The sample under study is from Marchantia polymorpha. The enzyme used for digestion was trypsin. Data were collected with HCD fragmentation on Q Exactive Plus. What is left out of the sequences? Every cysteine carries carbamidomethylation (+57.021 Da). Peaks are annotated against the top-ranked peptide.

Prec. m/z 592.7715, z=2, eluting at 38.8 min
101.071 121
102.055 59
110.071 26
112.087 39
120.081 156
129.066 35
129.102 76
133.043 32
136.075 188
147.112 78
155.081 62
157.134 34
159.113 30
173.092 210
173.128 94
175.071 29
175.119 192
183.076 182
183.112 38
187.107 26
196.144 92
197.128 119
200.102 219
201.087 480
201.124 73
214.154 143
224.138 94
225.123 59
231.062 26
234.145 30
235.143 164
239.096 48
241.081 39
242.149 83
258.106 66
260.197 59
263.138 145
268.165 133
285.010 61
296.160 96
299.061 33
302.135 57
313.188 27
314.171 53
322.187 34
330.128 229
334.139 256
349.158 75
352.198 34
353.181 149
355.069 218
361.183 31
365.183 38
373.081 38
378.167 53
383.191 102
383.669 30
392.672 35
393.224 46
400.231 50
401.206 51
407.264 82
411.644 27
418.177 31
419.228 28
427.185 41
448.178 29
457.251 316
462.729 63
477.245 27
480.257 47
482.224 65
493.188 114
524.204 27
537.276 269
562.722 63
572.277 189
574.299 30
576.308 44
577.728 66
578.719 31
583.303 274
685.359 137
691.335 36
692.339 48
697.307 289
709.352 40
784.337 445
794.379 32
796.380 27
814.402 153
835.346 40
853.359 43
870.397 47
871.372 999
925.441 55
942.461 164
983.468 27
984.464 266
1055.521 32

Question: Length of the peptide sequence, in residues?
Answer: Residue count: 11.

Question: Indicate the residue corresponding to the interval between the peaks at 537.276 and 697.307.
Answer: The gap comes to 160.031. The residue that fits is cysteine (C) with carbamidomethylation, residue mass 160.031.

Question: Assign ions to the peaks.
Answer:
871.372 y8
201.087 b2
784.337 y7
697.307 y6
537.276 y5
984.464 y9
173.092 a2
175.119 y1
183.076 b2-H2O
120.081 immonium F
383.191 b4-H2O
296.160 b3-H2O
173.128 int IS-CO
349.158 y6++
201.124 int IS
102.055 a1
314.171 b3
401.206 b4
480.257 y4
393.224 y3
853.359 y8-H2O
427.185 y8-H2O++
112.087 immonium R-NH3
183.112 int IS-H2O
392.672 y7++
322.187 y2
133.043 immonium C(cam)
383.669 y7-H2O++
175.071 int SS

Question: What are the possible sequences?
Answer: EAISSCGSAFR
Certainty: very strong
Probably co-isolated: QLQELDGPGAR, charge 2, m/z 592.31; its peaks: b2 242.149, y4 400.231, y5 457.251, y6 572.277, y7 685.359, y8 814.402, y9 942.461